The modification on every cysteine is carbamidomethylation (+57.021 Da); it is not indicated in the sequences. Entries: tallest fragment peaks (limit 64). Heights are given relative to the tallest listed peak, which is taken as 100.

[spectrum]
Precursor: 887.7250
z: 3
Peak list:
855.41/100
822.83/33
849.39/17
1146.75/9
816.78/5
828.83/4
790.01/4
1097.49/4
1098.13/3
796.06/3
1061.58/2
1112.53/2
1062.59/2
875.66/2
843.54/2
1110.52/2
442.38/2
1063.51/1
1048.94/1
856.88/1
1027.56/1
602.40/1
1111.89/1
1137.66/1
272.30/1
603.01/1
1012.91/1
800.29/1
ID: ARVDHGAEIITQS(ph)PSRS(ph)SVAS(ph)PR 20% or ARVDHGAEIITQS(ph)PS(ph)RSSVAS(ph)PR 20% or ARVDHGAEIITQS(ph)PSRSS(ph)VAS(ph)PR 20% or another sequence or form 40%
Too few site-determining ions to place the modification firmly.
Precursor neutral mass: 2660.153 Da
Peak annotations for the first candidate: 1061.58 y19-H3PO4 2+; 1146.75 b21-H3PO4 2+; 855.41 parent-H3PO4 3+

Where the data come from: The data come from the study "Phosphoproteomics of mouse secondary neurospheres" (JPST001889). Sample source (organism): Mus musculus. Recorded for this sample: material: secondary neurospheres (neural stem cells). The proteins had been digested by trypsin. Run on LTQ Orbitrap. Expect fragment mass errors of up to 0.5 m/z.